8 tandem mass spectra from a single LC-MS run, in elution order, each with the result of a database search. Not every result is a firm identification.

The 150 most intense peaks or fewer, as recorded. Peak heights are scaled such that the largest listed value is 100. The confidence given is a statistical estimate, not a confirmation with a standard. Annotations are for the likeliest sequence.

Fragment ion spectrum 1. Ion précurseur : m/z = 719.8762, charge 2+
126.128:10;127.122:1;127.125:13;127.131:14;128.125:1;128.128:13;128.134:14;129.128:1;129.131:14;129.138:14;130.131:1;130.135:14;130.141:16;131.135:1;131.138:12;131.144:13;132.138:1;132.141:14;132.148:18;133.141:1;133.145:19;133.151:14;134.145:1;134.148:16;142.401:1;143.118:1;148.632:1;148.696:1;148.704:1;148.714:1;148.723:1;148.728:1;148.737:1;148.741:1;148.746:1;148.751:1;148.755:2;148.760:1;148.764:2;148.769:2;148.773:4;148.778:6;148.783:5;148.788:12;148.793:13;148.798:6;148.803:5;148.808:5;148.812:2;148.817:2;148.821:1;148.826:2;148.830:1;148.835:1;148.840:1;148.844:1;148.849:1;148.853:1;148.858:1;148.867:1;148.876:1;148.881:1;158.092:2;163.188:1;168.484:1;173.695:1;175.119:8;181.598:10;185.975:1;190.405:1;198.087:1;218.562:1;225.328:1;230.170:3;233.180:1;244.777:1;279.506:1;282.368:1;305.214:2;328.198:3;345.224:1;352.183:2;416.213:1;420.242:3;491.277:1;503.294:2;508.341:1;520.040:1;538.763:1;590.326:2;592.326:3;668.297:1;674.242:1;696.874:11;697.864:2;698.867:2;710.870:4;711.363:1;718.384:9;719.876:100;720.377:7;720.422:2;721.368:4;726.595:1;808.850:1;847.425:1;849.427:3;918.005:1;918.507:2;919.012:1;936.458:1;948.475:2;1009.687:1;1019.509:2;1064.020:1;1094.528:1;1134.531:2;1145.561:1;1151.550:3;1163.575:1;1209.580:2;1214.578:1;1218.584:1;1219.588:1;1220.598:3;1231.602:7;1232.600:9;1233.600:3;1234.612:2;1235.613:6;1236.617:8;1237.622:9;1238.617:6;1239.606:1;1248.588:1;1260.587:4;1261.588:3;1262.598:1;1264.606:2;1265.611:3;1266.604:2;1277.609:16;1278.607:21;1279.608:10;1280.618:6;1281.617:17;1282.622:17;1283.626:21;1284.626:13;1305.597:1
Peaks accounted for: 719.876: parent++, 133.145: reporter ion, 132.148: reporter ion, 134.148: reporter ion, 130.141: reporter ion, 133.151: reporter ion, 130.135: reporter ion, 129.138: reporter ion, 129.131: reporter ion, 127.131: reporter ion, 132.141: reporter ion, 128.134: reporter ion, 131.144: reporter ion, 128.128: reporter ion, 127.125: reporter ion, 131.138: reporter ion, 126.128: reporter ion, 175.119: y(1), 720.377: parent++ iso1, 710.870: parent-H2O++, 849.427: b(5), 592.326: b(3), 1151.550: b(9), 328.198: y(3)-NH3, 420.242: b(1), 503.294: y(5), 305.214: tag ion, 590.326: y(6), 1134.531: b(9)-NH3, 1019.509: y(10), 158.092: y(1)-NH3, 948.475: y(9), 936.458: b(6), 1094.528: b(8), 847.425: y(8), 345.224: y(3), 134.145: reporter ion, 132.138: reporter ion, 491.277: b(2), 133.141: reporter ion, 130.131: reporter ion, 129.128: reporter ion, 131.135: reporter ion, 711.363: parent-NH3++, 128.125: reporter ion, 127.122: reporter ion
Possible peptides:
1. (tmtpro)-S(fo)ATEQSGTGIR	40%

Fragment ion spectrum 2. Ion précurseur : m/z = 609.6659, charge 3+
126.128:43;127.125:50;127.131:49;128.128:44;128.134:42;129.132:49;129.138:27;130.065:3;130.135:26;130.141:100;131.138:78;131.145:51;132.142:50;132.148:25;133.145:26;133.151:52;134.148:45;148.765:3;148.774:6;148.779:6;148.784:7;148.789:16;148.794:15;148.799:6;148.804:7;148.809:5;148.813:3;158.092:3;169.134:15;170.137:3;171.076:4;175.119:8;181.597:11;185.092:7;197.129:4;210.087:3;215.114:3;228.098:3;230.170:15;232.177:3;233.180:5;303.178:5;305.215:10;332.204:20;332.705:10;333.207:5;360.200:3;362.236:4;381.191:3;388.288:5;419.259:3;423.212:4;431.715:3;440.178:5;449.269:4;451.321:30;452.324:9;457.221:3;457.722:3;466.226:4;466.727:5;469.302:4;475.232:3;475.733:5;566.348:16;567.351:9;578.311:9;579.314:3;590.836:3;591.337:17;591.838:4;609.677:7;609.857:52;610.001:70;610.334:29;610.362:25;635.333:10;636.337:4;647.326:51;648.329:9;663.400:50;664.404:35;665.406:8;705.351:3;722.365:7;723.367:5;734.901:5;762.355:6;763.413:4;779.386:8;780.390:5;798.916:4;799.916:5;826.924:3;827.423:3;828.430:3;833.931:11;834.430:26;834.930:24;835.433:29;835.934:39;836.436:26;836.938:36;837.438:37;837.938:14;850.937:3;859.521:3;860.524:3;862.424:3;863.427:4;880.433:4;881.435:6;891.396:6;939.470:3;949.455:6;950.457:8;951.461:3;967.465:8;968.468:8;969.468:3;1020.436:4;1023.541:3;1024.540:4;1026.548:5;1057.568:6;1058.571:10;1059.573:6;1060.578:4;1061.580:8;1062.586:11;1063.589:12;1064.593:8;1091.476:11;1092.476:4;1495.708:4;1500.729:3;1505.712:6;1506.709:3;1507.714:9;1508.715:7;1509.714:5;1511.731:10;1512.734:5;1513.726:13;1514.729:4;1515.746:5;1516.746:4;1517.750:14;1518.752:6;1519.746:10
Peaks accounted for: 130.141: reporter ion, 131.138: reporter ion, 133.151: reporter ion, 131.145: reporter ion, 663.400: y(3), 132.142: reporter ion, 127.125: reporter ion, 129.132: reporter ion, 127.131: reporter ion, 134.148: reporter ion, 128.128: reporter ion, 126.128: reporter ion, 128.134: reporter ion, 664.404: y(3) iso1, 451.321: y(1), 129.138: reporter ion, 130.135: reporter ion, 133.145: reporter ion, 132.148: reporter ion, 332.204: y(3)++, 566.348: y(2), 332.705: y(3)++ iso1, 635.333: b(4), 305.215: tag ion, 452.324: y(1) iso1, 578.311: b(3), 567.351: y(2) iso1, 968.468: b(8) iso1, 950.457: b(8)-H2O iso1, 665.406: y(3) iso2, 967.465: b(8), 779.386: b(6), 722.365: b(5), 949.455: b(8)-H2O, 881.435: b(7) iso1, 780.390: b(6) iso1, 723.367: b(5) iso1, 333.207: y(3)++ iso2, 880.433: b(7), 636.337: b(4) iso1, 449.269: b(2), 863.427: b(7)-H2O iso1, 362.236: b(1), 860.524: y(5) iso1, 859.521: y(5), 579.314: b(3) iso1, 939.470: a(8), 862.424: b(7)-H2O, 951.461: b(8)-H2O iso2, 969.468: b(8) iso2
Possible peptides:
1. (tmtpro)-GSEGSGTSPVPDK(tmtpro) at M+1	99%
Molecular formula: C65[13C]14H130N16[15N]4O28
Protein: Small ribosomal subunit protein uS2m (Mrps2, Q924T2)
Residues: 275-287

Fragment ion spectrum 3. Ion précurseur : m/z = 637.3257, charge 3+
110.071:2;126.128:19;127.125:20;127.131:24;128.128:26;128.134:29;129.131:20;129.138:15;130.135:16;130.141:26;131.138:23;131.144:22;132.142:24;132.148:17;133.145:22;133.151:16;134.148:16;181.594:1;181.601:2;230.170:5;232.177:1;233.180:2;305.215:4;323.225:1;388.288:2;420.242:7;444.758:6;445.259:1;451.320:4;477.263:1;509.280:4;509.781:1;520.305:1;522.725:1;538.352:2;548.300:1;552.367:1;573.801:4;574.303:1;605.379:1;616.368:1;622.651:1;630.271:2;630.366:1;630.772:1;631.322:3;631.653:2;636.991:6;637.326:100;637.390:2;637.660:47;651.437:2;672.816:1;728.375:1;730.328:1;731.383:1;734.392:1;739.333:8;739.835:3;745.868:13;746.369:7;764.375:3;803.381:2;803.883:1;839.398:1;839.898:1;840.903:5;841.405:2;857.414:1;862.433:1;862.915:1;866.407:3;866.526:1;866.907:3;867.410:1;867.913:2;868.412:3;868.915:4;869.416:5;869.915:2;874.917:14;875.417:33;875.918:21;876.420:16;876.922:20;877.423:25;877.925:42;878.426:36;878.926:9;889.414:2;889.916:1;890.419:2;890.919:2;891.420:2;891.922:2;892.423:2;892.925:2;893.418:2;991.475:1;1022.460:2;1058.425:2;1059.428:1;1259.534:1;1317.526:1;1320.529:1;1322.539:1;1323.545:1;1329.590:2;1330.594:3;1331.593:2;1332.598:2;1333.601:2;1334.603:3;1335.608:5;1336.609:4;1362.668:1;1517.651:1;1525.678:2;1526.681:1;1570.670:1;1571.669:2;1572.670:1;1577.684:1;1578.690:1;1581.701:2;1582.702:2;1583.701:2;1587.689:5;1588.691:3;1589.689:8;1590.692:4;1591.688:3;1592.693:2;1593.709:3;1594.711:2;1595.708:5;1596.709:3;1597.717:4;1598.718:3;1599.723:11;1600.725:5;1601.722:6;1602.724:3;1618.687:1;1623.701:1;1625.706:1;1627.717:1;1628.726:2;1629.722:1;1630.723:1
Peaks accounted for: 637.326: parent+++, 637.660: parent+++ iso1, 128.134: reporter ion, 128.128: reporter ion, 130.141: reporter ion, 132.142: reporter ion, 127.131: reporter ion, 131.138: reporter ion, 133.145: reporter ion, 131.144: reporter ion, 129.131: reporter ion, 127.125: reporter ion, 126.128: reporter ion, 132.148: reporter ion, 134.148: reporter ion, 130.135: reporter ion, 133.151: reporter ion, 129.138: reporter ion, 745.868: y(11)++, 420.242: b(1), 746.369: y(11)++ iso1, 573.801: y(7)++, 305.215: tag ion, 451.320: y(1), 509.280: y(6)++, 631.322: parent-H2O+++, 764.375: b(5), 631.653: parent-H2O+++ iso1, 538.352: y(2), 893.418: b(6), 651.437: y(3), 520.305: a(3), 548.300: b(3), 509.781: y(6)++ iso1, 1362.668: y(9), 574.303: y(7)++ iso1, 1259.534: b(9), 866.526: y(5), 477.263: b(2)
Possible peptides:
1. (tmtpro)-DGASEEETNLSK(tmtpro) + a sodium ion in place of a proton (+21.982 Da) (site open)	90%
Protein: Carboxylesterase 1D (Ces1d, Q8VCT4)
Residues: 481-492

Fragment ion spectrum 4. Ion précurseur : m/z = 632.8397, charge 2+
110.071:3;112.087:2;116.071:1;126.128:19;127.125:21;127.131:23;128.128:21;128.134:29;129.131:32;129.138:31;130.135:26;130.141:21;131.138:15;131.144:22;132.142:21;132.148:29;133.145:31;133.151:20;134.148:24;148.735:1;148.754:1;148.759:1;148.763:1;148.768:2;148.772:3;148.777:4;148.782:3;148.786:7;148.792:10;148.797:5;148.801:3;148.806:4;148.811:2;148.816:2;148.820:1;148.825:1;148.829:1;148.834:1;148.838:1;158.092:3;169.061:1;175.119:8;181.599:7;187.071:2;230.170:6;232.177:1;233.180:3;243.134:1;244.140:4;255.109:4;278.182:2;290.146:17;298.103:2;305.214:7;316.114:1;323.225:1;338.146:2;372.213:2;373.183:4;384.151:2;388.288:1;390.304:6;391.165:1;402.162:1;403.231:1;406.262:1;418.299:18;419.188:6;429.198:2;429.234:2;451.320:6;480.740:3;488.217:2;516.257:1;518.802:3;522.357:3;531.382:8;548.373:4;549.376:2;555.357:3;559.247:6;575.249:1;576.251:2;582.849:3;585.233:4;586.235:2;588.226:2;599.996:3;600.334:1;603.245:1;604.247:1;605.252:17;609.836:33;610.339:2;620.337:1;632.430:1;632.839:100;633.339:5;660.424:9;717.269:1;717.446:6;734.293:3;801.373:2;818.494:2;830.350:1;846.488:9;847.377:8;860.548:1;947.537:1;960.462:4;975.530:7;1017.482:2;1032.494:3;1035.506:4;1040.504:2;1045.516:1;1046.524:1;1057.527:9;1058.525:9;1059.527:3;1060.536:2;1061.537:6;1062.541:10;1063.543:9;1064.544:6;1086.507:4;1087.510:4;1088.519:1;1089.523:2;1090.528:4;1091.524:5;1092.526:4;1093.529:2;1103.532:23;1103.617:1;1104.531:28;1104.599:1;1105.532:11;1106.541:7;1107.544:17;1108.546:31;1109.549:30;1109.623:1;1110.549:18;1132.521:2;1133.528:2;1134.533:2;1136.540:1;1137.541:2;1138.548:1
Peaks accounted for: 632.839: parent++, 129.131: reporter ion, 133.145: reporter ion, 129.138: reporter ion, 128.134: reporter ion, 132.148: reporter ion, 130.135: reporter ion, 134.148: reporter ion, 127.131: reporter ion, 131.144: reporter ion, 127.125: reporter ion, 130.141: reporter ion, 128.128: reporter ion, 132.142: reporter ion, 133.151: reporter ion, 126.128: reporter ion, 418.299: b(1), 605.252: y(5), 290.146: y(2), 131.138: reporter ion, 846.488: b(5), 660.424: b(3), 531.382: b(2), 847.377: y(7), 175.119: y(1), 305.214: tag ion, 975.530: b(6), 419.188: y(3), 390.304: a(1), 717.446: b(4), 633.339: parent++ iso1, 158.092: y(1)-NH3, 734.293: y(6), 112.087: imm R-NH3, 298.103: internal-EGE-H2O, 818.494: a(5), 588.226: y(5)-NH3, 429.198: internal-LEGE, 316.114: internal-EGE, 947.537: a(6), 830.350: y(7)-NH3, 402.162: y(3)-NH3, 717.269: y(6)-NH3
Possible peptides:
1. (tmtpro)-LLEGEES(fo)R	90%
Molecular formula: C47[13C]7H90N12[15N]2O20
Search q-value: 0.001

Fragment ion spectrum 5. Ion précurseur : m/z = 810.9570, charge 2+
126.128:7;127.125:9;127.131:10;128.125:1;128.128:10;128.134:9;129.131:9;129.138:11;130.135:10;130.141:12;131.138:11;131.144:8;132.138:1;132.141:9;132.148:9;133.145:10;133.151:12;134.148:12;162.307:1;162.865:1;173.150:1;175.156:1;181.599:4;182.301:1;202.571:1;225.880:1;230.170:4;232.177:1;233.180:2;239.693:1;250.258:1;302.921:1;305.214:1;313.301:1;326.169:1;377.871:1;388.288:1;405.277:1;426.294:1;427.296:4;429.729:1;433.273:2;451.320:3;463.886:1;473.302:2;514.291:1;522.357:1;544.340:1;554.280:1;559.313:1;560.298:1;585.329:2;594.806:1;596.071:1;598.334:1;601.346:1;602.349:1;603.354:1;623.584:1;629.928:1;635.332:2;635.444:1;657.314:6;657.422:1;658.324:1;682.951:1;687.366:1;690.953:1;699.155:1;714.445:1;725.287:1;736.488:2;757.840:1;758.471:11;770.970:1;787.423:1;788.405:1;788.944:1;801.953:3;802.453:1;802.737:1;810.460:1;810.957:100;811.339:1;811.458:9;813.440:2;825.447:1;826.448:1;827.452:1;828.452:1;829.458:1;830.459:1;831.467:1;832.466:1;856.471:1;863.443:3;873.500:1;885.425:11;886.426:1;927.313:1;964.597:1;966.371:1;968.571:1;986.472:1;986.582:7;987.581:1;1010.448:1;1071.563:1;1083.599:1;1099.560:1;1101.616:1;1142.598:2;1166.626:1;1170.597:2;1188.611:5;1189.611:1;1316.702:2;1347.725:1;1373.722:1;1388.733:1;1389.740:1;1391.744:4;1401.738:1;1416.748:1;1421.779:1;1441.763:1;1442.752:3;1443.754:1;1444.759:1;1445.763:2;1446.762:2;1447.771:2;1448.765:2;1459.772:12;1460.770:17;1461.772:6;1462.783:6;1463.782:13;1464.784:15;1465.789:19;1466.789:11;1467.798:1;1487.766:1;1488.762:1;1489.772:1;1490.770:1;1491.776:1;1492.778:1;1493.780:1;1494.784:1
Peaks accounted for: 810.957: parent++, 130.141: reporter ion, 133.151: reporter ion, 134.148: reporter ion, 129.138: reporter ion, 131.138: reporter ion, 885.425: b(5), 127.131: reporter ion, 133.145: reporter ion, 130.135: reporter ion, 128.128: reporter ion, 132.148: reporter ion, 811.458: parent++ iso1, 128.134: reporter ion, 129.131: reporter ion, 127.125: reporter ion, 132.141: reporter ion, 131.144: reporter ion, 126.128: reporter ion, 986.582: y(6), 801.953: parent-H2O++, 451.320: y(1), 736.488: y(4), 635.332: b(3), 1170.597: b(8), 1142.598: a(8), 433.273: b(1), 873.500: y(5), 305.214: tag ion, 802.453: parent-H2O++ iso1, 405.277: a(1), 886.426: b(5) iso1, 986.472: b(6), 1101.616: y(7), 1071.563: a(7), 1099.560: b(7), 635.444: y(3), 522.357: y(2), 856.471: y(5)-NH3, 968.571: y(6)-H2O, 132.138: reporter ion, 987.581: y(6) iso1, 1083.599: y(7)-H2O, 128.125: reporter ion
Possible peptides:
1. (tmtpro)-QSDLDTLAK(tmtpro) with a sodium ion in place of a proton (+21.982 Da) (unlocalised)	90%
Protein: Ornithine transcarbamylase, mitochondrial (Otc, P11725)
Residues: 145-153

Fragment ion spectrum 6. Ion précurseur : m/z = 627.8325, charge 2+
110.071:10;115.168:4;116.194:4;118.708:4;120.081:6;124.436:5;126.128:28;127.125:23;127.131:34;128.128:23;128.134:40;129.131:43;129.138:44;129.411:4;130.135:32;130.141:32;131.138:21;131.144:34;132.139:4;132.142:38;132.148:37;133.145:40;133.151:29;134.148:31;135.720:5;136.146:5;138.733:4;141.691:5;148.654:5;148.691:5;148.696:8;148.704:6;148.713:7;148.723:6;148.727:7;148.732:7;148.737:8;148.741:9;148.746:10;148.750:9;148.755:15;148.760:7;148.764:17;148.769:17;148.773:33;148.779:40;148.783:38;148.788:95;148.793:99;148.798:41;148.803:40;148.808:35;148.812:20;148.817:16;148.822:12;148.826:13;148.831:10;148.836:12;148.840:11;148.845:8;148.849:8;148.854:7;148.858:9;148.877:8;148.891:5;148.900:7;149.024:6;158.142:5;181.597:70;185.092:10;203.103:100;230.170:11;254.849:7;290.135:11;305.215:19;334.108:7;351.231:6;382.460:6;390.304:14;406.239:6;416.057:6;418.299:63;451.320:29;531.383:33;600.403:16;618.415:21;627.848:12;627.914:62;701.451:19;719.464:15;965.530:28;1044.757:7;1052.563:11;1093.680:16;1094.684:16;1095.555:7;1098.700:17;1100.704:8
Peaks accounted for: 203.103: y(2), 418.299: b(1), 129.138: reporter ion, 129.131: reporter ion, 133.145: reporter ion, 128.134: reporter ion, 132.142: reporter ion, 132.148: reporter ion, 127.131: reporter ion, 131.144: reporter ion, 531.383: b(2), 130.135: reporter ion, 130.141: reporter ion, 134.148: reporter ion, 133.151: reporter ion, 965.530: b(6), 126.128: reporter ion, 127.125: reporter ion, 128.128: reporter ion, 618.415: b(3), 131.138: reporter ion, 701.451: b(4)-H2O, 305.215: tag ion, 600.403: b(3)-H2O, 719.464: b(4), 390.304: a(1), 290.135: y(3), 1052.563: b(7), 185.092: y(2)-H2O, 334.108: internal-MDS, 132.139: reporter ion
Possible peptides:
1. (tmtpro)-ILSTMDSPS	99%
Molecular formula: C47[13C]7H92N10[15N]2O19S
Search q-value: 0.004
Protein: Acetyl-CoA carboxylase 1 (Acaca, Q5SWU9)
Residues: 2336-2344
Peptide ends: one end was not made by the enzyme

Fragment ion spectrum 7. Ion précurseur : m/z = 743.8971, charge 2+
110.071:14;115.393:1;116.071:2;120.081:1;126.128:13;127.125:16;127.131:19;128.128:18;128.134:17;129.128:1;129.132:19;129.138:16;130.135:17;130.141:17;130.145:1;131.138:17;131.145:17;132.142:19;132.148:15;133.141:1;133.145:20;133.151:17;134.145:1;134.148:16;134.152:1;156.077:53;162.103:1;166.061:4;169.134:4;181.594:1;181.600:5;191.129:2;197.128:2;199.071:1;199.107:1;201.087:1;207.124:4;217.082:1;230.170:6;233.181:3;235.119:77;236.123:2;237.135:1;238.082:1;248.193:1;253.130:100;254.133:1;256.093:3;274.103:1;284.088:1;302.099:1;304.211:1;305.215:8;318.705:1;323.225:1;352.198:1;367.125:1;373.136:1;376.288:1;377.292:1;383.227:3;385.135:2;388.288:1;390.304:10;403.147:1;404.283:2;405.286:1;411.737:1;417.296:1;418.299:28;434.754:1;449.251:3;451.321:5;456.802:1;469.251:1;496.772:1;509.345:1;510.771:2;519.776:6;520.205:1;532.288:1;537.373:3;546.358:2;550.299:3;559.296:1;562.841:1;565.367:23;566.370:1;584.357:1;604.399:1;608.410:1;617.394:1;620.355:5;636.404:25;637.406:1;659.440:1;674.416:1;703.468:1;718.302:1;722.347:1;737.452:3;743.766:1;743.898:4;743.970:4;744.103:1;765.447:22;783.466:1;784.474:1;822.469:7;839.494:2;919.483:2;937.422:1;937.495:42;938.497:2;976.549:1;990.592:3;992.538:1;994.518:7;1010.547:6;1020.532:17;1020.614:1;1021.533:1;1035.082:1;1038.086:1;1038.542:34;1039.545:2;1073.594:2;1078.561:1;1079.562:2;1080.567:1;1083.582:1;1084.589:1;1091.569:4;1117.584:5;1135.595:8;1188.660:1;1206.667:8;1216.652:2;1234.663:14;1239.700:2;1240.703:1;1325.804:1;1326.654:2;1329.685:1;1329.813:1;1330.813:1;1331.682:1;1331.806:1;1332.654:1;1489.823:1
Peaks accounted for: 253.130: y(2), 235.119: y(2)-H2O, 156.077: y(1), 937.495: b(6), 1038.542: b(7), 418.299: b(1), 636.404: b(3), 565.367: b(2), 765.447: b(4), 133.145: reporter ion, 132.142: reporter ion, 129.132: reporter ion, 127.131: reporter ion, 128.128: reporter ion, 131.138: reporter ion, 130.135: reporter ion, 1020.532: b(7)-H2O, 128.134: reporter ion, 130.141: reporter ion, 133.151: reporter ion, 131.145: reporter ion, 134.148: reporter ion, 129.138: reporter ion, 127.125: reporter ion, 132.148: reporter ion, 110.071: imm H, 1234.663: b(9), 126.128: reporter ion, 390.304: a(1), 305.215: tag ion, 1206.667: a(9), 1135.595: b(8), 822.469: b(5), 1010.547: a(7), 1117.584: b(8)-H2O, 169.134: internal-PV-CO, 743.898: parent++, 550.299: y(5), 537.373: a(2), 737.452: a(4), 449.251: y(4), 256.093: internal-GDT-H2O, 236.123: y(2)-H2O iso1, 919.483: b(6)-H2O, 1216.652: b(9)-H2O, 197.128: internal-PV, 1039.545: b(7) iso1, 938.497: b(6) iso1, 608.410: a(3), 274.103: internal-GDT, 254.133: y(2) iso1, 532.288: y(5)-H2O, 284.088: internal-EGD-H2O, 201.087: internal-AE, 722.347: y(7), 134.145: reporter ion, 352.198: y(3), 1021.533: b(7)-H2O iso1, 217.082: internal-DT, 373.136: internal-AEGD, 133.141: reporter ion, 403.147: internal-EGDT, 129.128: reporter ion, 120.081: imm F, 566.370: b(2) iso1, 302.099: internal-EGD, 199.107: internal-TP, 637.406: b(3) iso1, 130.145: reporter ion, 199.071: internal-DT-H2O, 134.152: reporter ion
Possible peptides:
1. (tmtpro)-LFAEGDTPVPH	99%
Molecular formula: C62[13C]7H104N14[15N]2O20
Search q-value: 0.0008
Protein: Nicotinate-nucleotide pyrophosphorylase [carboxylating] (Qprt, Q91X91)
Residues: 285-295
Peptide ends: one end was not made by the enzyme

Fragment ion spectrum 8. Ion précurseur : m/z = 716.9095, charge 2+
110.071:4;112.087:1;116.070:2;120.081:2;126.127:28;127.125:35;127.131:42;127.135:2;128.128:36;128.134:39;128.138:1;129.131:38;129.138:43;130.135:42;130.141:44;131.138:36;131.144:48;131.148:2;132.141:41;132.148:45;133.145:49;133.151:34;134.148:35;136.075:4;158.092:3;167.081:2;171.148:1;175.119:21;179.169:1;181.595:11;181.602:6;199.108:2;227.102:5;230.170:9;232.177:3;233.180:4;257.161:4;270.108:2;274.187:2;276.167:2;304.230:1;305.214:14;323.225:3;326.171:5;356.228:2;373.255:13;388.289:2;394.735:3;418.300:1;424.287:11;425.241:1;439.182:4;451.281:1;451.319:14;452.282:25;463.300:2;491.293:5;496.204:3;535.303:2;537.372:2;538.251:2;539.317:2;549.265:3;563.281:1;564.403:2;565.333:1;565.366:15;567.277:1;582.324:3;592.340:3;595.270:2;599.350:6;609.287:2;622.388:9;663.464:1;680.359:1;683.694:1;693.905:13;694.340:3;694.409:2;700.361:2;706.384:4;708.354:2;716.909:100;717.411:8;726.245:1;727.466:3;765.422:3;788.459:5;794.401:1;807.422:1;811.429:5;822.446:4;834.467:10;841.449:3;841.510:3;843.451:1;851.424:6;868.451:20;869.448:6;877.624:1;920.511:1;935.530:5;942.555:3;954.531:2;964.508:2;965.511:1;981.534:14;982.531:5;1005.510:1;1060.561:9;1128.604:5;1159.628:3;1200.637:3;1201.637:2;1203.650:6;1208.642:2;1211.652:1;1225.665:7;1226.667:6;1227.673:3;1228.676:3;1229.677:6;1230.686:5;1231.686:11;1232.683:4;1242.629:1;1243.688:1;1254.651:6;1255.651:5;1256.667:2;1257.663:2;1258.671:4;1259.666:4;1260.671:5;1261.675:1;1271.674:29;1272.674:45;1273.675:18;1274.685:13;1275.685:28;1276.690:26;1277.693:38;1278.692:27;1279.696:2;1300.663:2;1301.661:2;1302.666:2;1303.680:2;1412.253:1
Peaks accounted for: 716.909: parent++, 133.145: reporter ion, 131.144: reporter ion, 132.148: reporter ion, 130.141: reporter ion, 129.138: reporter ion, 130.135: reporter ion, 127.131: reporter ion, 132.141: reporter ion, 128.134: reporter ion, 129.131: reporter ion, 128.128: reporter ion, 131.138: reporter ion, 134.148: reporter ion, 127.125: reporter ion, 133.151: reporter ion, 126.127: reporter ion, 452.282: b(1), 175.119: y(1), 868.451: y(8), 565.366: b(2), 305.214: tag ion, 981.534: y(9), 373.255: y(3), 424.287: a(1), 834.467: b(5), 622.388: b(3), 1060.561: b(7), 717.411: parent++ iso1, 869.448: y(8) iso1, 599.350: y(5), 851.424: y(8)-NH3, 982.531: y(9) iso1, 811.429: y(7), 326.171: internal-PEV, 257.161: y(2)-NH3, 439.182: internal-PS(fo)PE, 1159.628: b(8), 582.324: y(5)-NH3, 158.092: y(1)-NH3, 538.251: internal-PS(fo)PEV, 270.108: internal-GPS(fo), 537.372: a(2), 120.081: imm F, 964.508: y(9)-NH3, 274.187: y(2), 356.228: y(3)-NH3, 131.148: reporter ion, 127.135: reporter ion, 965.511: y(9)-NH3 iso1, 794.401: y(7)-NH3, 112.087: imm R-NH3, 425.241: internal-PEVV, 128.138: reporter ion
Possible peptides:
1. (tmtpro)-FIGPS(fo)PEVVR	90%
Molecular formula: C60[13C]7H106N14[15N]2O18
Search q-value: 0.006

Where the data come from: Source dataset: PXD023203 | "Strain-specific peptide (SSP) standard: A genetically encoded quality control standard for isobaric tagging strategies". Organism(s): Mus musculus. The sample: material: liver; mixed channels: liver from 8 mouse strains (129S1/SvImJ, A/J, C57BL/6J, CAST/EiJ, NOD/ShiLtJ, NZO/HlLtJ, PWK/PhJ, WSB/EiJ). Protein cleavage by trypsin. Spectra were acquired by HCD fragmentation; the instrument was Orbitrap Eclipse.